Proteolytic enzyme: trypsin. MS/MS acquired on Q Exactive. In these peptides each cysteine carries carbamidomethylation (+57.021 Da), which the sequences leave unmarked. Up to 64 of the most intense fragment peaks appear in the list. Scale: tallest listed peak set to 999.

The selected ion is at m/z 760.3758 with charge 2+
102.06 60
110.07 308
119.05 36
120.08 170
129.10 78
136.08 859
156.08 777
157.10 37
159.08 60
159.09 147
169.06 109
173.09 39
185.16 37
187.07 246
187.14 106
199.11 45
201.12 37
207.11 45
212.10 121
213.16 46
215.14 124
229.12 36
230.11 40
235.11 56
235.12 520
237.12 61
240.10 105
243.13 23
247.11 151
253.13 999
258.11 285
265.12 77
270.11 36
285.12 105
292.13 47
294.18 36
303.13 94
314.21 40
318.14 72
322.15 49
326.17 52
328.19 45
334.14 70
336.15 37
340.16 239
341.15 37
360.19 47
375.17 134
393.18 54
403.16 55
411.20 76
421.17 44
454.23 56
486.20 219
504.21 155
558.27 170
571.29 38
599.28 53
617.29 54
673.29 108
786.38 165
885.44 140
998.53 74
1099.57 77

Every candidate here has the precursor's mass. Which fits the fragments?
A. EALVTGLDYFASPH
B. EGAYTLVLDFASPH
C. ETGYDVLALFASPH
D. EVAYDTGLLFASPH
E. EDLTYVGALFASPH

Candidate B.

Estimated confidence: 0.99
Fragment annotation:
ion	m/z
a1	102.06
Imm-H	110.07
Imm-F	120.08
Imm-Y	136.08
y1	156.08
a2	159.08
b2-H2O	169.06
int LV-CO	185.16
b2	187.07
int TL-CO	187.14
int LD-CO	201.12
int AY-CO	207.11
int LV	213.16
int TL	215.14
int LD	229.12
a3	230.11
int AY	235.11
y2-H2O	235.12
int YT-CO	237.12
b3-H2O	240.10
int YT-H2O	247.11
y2	253.13
b3	258.11
int YT	265.12
int GAY	292.13
int TLV	314.21
int AYT-H2O	318.14
y3-H2O	322.15
int VLD	328.19
int DFA	334.14
int AYT	336.15
y3	340.16
a4	393.18
b4-H2O	403.16
y4	411.20
b4	421.17
b5-H2O	504.21
y5	558.27
b6-H2O	617.29
y6	673.29
y7	786.38
y8	885.44
y9	998.53
y10	1099.57